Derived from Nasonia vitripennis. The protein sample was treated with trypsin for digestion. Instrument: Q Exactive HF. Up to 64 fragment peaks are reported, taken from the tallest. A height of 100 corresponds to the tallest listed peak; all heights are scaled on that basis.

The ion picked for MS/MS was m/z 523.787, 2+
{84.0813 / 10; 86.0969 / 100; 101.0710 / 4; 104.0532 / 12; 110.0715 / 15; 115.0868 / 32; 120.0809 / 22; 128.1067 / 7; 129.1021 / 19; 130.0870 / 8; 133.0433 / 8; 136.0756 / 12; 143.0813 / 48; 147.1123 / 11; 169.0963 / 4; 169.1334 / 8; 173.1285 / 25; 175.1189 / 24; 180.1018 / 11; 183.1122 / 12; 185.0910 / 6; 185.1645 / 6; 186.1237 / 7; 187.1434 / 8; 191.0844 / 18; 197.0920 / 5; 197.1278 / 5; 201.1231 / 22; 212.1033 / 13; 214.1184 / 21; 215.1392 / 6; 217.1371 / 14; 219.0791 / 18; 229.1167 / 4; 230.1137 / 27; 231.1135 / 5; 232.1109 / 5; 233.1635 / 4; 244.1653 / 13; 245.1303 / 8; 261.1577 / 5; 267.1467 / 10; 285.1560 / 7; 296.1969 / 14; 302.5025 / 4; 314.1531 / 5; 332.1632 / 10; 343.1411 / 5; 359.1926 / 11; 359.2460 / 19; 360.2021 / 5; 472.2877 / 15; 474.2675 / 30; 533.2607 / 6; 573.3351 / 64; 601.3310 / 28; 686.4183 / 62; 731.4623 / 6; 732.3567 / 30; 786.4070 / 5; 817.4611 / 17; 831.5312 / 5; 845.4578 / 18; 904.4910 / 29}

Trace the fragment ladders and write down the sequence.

Precursor record: m/z 523.787 | charge 2+ | neutral mass 1045.559 Da.

y ladder as read from the C-terminus, with water plus a proton (19.018) as the base:
y1 175.1189: +156.1011 = R
y(n) 474.2675: +299.1486 = a gap consistent with L/I + W
y(n) 573.3351: +99.0676 = V
y(n) 686.4183: +113.0832 = L/I
y(n) 817.4611: +131.0428 = M
y(n) 904.4910: +87.0299 = S
The whole peptide (MH+) lies 142.08 above the last y ion, matching possibly A + A

The b-ion series, read from the N-terminus, with a start of 1.007 (one proton):
b2 143.0813: +142.0740 = possibly A + A
b3 230.1137: +87.0324 = S

Together the steps give [142.0740]SMLV[299.1486]R, with each open stretch written as its mass. L stands for leucine or isoleucine, which have the same mass.

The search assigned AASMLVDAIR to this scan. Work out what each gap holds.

142.0740 Da is AA, whose residues add up to 142.074.
299.1486 Da is DAI, whose residues add up to 299.148.
Peptide mass: 1045.559 Da (calculated).

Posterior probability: 0.99
Identified fragments:
ion	m/z
imm(L/I)	86.0969
imm(M)	104.0532
a2	115.0868
b2	143.0813
y1	175.1189
int. SM-CO	191.0844
b3-H2O	212.1033
int. ML-CO	217.1371
int. SM	219.0791
b3	230.1137
int. ML	245.1303
int. SML-H2O	314.1531
int. SML	332.1632
b4-H2O	343.1411
y4	474.2675
y5	573.3351
y6	686.4183
y7	817.4611
y8	904.4910